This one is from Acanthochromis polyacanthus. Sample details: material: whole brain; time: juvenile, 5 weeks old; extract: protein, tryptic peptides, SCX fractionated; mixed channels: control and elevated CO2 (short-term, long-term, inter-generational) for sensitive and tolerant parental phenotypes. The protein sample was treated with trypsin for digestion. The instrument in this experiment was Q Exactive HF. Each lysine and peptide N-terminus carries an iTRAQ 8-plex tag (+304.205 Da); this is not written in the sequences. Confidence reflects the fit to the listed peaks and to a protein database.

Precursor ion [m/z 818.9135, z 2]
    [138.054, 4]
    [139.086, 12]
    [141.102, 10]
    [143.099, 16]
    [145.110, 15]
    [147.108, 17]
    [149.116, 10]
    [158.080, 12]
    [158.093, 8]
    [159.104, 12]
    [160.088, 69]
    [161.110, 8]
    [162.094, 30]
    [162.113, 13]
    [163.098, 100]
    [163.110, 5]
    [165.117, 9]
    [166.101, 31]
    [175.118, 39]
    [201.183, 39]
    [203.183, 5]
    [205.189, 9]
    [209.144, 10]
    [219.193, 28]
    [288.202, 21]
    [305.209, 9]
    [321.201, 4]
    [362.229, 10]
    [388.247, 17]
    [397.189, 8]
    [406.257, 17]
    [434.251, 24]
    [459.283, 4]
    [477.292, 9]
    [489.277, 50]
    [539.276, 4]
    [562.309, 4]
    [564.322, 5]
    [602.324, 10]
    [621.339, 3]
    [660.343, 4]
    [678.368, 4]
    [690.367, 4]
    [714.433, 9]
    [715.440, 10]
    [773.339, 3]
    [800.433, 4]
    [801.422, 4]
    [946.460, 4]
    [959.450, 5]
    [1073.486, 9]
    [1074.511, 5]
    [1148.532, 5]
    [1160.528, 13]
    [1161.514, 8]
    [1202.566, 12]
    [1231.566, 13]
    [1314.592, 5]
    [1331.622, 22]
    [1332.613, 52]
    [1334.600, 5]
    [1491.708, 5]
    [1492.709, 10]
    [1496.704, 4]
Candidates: {"TASGGPGGGSDGGLSR": "fairly high"}
Mods: only the fixed ones; Formula: C58[13C]7H109N22[15N]O26; Cleavages seen: 7 of 15; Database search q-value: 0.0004; Precursor neutral mass: 1635.812 Da
Fragment ions: 175.118 is y1; 489.277 is y5; 959.450 is y11; 1073.486 is y13; 1160.528 is y14; 1231.566 is y15; 406.257 is b1; 477.292 is b2; 564.322 is b3; 621.339 is b4; 678.368 is b5; 1148.532 is b11; 158.093 is y1-NH3; 459.283 is b2-H2O; 305.209 is intact tag